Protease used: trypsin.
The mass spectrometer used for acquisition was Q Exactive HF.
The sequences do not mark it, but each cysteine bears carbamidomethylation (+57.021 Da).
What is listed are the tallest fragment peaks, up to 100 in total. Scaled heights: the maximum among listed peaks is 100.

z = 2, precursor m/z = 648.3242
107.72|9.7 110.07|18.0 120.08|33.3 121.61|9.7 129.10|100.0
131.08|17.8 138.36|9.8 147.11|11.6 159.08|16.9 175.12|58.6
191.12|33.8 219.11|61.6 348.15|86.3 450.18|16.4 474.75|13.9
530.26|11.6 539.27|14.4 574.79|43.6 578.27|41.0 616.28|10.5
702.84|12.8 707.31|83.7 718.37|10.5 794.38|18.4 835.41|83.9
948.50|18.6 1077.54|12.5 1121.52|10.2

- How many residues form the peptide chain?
  Peptide length = 10 residues.

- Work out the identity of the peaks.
  b3 = 348.15, y6 = 835.41, y5 = 707.31, b2 = 219.11, y1 = 175.12, y9^2 = 574.79, y4 = 578.27, a2 = 191.12, F immonium = 120.08, y7 = 948.50, y3 = 450.18, y8^2 = 539.27, y7^2 = 474.75, y8 = 1077.54, y8-18^2 = 530.26, b6 = 718.37, b9 = 1121.52

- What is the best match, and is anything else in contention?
  FAEIKEKCDR
Chance of being right: 99%
Also possible: n/a

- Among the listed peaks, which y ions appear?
  y1, y3, y4, y5, y6, y7, y8 and y9.

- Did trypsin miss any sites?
  2 missed: after K5 and K7.